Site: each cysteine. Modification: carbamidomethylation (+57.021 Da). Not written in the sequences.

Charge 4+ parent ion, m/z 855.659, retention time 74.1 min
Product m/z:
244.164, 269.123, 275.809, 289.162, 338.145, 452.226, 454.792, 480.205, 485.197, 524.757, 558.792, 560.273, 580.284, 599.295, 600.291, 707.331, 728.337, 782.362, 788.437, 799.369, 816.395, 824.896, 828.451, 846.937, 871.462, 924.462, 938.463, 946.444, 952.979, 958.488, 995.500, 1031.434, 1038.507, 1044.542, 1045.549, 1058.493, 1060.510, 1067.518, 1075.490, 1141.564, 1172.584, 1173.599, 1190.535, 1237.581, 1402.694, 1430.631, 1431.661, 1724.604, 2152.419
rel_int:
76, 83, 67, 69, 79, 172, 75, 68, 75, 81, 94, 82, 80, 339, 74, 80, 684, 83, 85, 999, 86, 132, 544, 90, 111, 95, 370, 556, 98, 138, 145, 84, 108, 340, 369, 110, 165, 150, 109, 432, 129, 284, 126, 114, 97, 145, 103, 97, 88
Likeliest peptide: DLYDDKDGLRKEELNAISGPNEFAEFYNR selected as M+1
Confidence in the match: 85%
Next best: none found
PTMs: none
Formula: C150H224N40O52
Theoretical neutral mass: 3417.6113 Da
Matched intensity: 45%
Protein match: Splicing factor 3A subunit 3 (SF3A3, Q12874)
Protein positions: 59-87
Protein's organism: Homo sapiens
Observed mass: 3418.607 Da (M+1 peak)
Assigned peaks:
ion	m/z
y6	799.369
y5	728.337
y7	946.444
b16²⁺	938.463
y4	599.295
y3	452.226
y12	1430.631
b21²⁺	1172.584
y8	1075.490
b18²⁺	1038.507
b12-NH3	1431.661
y6-NH3	782.362
internal-GPN	269.123
y2	289.162

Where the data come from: The material is from Homo sapiens. Conditions of this sample: clinical group: rheumatoid arthritis; material: CD4+ T cells; method: LC-MS/MS Q Exactive. Proteins were digested with trypsin. Spectra were acquired by HCD fragmentation.